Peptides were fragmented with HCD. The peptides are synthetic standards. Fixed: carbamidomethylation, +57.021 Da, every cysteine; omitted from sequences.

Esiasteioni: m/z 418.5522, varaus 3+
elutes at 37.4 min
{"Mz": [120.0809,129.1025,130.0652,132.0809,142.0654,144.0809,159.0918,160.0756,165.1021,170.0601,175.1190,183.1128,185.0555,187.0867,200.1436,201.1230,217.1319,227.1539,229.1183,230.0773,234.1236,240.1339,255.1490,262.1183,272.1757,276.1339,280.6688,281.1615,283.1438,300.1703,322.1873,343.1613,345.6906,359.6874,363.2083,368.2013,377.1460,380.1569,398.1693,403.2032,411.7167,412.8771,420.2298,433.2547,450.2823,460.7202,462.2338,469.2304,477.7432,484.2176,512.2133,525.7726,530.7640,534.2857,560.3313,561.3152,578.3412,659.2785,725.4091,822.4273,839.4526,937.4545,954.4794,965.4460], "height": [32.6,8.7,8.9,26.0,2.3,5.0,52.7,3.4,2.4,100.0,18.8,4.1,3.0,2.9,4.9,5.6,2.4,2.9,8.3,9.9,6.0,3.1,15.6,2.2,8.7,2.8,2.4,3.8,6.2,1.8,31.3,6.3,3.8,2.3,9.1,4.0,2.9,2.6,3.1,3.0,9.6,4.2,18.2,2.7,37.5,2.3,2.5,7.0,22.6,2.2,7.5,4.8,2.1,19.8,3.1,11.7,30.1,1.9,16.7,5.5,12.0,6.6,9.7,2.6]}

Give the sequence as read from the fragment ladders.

With a charge of 3+, the precursor at m/z 418.5522 amounts to 1252.635 Da as a neutral molecule.

The y ions, taken from the C-terminus, build up from water plus a proton (19.018):
y1 175.1190: +156.1012 = R
y2 322.1873: +147.0683 = F
y3 450.2823: +128.0950 = K
y4 578.3412: +128.0589 = Q
y5 725.4091: +147.0679 = F
y6 839.4526: +114.0435 = N
y7 954.4794: +115.0268 = D
Remaining mass between the last y ion and MH+: 299.16 = a gap that fits L/I + W (order open)

Reading, N- to C-terminus: (299.16 Da)DNFQKFR (unresolved stretches are given as masses).

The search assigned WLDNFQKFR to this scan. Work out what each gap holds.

299.16 Da is WL, whose residues add up to 299.163.
The whole peptide comes to 1252.635 Da, against 1252.635 measured.

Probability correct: 0.99
Fragment annotation: 120.0809 = immonium F; 159.0918 = immonium W; 175.1190 = y1; 201.1230 = internal-LD-CO; 217.1319 = y3-NH3^2; 229.1183 = internal-LD; 230.0773 = internal-DN; 234.1236 = internal-NF-CO; 262.1183 = internal-NF; 272.1757 = a2; 276.1339 = internal-FQ; 281.1615 = y4-NH3^2; 300.1703 = b2; 322.1873 = y2; 343.1613 = internal-LDN; 363.2083 = y5^2; 377.1460 = internal-DNF; 411.7167 = y6-NH3^2; 412.8771 = precursor-NH3^3; 420.2298 = y6^2; 433.2547 = y3-NH3; 450.2823 = y3; 469.2304 = y7-NH3^2; 477.7432 = y7^2; 512.2133 = b4-NH3; 525.7726 = y8-NH3^2; 534.2857 = y8^2; 560.3313 = y4-H2O; 561.3152 = y4-NH3; 578.3412 = y4; 659.2785 = b5-NH3; 725.4091 = y5; 822.4273 = y6-NH3; 839.4526 = y6; 937.4545 = y7-NH3; 954.4794 = y7